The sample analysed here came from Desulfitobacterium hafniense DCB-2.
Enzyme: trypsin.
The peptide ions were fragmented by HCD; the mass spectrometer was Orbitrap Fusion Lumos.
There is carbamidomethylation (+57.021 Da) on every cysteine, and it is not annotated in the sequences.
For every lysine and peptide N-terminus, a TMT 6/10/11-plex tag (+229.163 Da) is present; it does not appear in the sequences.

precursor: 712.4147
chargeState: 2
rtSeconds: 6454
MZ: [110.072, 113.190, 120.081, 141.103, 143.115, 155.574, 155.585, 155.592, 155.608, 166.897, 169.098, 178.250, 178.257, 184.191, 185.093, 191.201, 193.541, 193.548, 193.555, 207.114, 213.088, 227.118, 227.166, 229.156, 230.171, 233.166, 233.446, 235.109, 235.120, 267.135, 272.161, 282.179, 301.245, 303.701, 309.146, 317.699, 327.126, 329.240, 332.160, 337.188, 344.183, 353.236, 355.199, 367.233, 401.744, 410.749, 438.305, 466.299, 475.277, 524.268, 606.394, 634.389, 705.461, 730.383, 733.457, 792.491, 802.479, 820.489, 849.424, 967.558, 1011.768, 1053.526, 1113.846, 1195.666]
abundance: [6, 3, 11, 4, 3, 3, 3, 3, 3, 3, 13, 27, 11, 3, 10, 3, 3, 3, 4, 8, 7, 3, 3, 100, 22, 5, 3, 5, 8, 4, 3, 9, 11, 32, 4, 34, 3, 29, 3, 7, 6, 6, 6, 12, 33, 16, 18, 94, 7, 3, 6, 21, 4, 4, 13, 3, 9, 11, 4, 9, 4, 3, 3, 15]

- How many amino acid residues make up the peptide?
  The peptide has 11 residues.

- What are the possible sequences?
  1. VHPAVSFLDPL (0.99)

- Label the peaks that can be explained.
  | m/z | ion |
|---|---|
| 229.16 | y2 |
| 466.30 | b2 |
| 401.74 | b6-18^2 |
| 329.24 | b1 |
| 230.17 | tag ion |
| 634.39 | b4 |
| 438.31 | a2 |
| 410.75 | b6^2 |
| 1195.67 | b9 |
| 169.10 | int. PA |
| 733.46 | b5 |
| 367.23 | b5^2 |
| 301.25 | a1 |
| 820.49 | b6 |
| 120.08 | imm F |
| 185.09 | int. DP-28 |
| 802.48 | b6-18 |
| 967.56 | b7 |
| 207.11 | int. SF-28 |
| 235.12 | int. HP |
| 475.28 | b7-18^2 |
| 213.09 | int. DP |
| 606.39 | a4 |
| 355.20 | int. PAVS |
| 344.18 | y3 |
| 110.07 | imm H |
| 235.11 | int. SF |
| 705.46 | a5 |
| 141.10 | int. PA-28 |
| 792.49 | a6 |